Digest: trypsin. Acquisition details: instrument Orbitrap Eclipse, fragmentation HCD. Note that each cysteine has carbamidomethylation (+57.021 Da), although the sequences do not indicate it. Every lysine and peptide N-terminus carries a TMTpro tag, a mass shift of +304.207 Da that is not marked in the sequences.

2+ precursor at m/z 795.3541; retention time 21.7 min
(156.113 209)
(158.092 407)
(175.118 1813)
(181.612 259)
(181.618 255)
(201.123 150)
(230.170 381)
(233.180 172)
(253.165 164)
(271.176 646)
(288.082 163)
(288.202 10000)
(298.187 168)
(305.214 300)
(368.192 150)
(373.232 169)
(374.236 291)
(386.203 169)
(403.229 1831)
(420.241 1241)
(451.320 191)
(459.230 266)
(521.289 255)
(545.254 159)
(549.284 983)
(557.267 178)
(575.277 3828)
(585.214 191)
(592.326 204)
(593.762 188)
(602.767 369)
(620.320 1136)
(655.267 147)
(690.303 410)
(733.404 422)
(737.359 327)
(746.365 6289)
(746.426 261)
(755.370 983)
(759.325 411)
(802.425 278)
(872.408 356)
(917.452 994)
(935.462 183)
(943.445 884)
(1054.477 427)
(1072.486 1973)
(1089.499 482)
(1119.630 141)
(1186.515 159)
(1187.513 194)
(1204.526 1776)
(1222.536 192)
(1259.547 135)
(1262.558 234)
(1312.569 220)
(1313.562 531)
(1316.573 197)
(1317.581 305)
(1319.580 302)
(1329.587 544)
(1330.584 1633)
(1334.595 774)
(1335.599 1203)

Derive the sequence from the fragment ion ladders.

Given a precursor m/z of 795.3541 and a charge of 2+, the neutral mass equals 1588.694 Da.

The y ions, taken from the C-terminus, build up from water plus a proton (19.018):
y1 175.118: +156.100 = R
y2 288.202: +113.084 = L/I
y3 403.229: +115.027 = D
y5 575.277: +172.048 = a gap that fits D + G (order open)
y6 690.303: +115.026 = D
Difference between MH+ and the last y ion: 899.40 = a gap (residues unknown)

The b-ion series, read from the N-terminus, with a start of 1.007 (one proton):
b1 420.241: +419.234 = D with the terminal +304.21
b2 549.284: +129.043 = E
b3 620.320: +71.036 = A
b4 733.404: +113.084 = L/I

From b 733.404, y 690.303 and the neutral mass: 167.00 = S(+79.97)

Reading, N- to C-terminus: DEALS(+79.97)D<gap 172.048>DLR (unresolved stretches are given as masses). I and L are not distinguished.

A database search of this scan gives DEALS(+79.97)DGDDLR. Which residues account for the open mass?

The gap of 172.048 is GD, calculated 172.048.
Whole peptide: calculated 1588.694 Da, measured 1588.694.

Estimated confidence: 99%
Peaks accounted for:
y2: 288.20
precursor-H3PO4²⁺: 746.37
y5: 575.28
y10-H3PO4: 1072.49
y3: 403.23
y1: 175.12
b9-H3PO4: 1204.53
b1: 420.24
b3: 620.32
b6-H3PO4: 917.45
b2: 549.28
y9-H3PO4: 943.45
y2-NH3: 271.18
b8-H3PO4: 1089.50
b4: 733.40
y7-H3PO4: 759.33
y6: 690.30
y1-NH3: 158.09
y8-H3PO4: 872.41
cleaved tag: 305.21
b5-H3PO4: 802.43
a2: 521.29
a3: 592.33
y5-H2O: 557.27
y3-NH3: 386.20
int. DGD: 288.08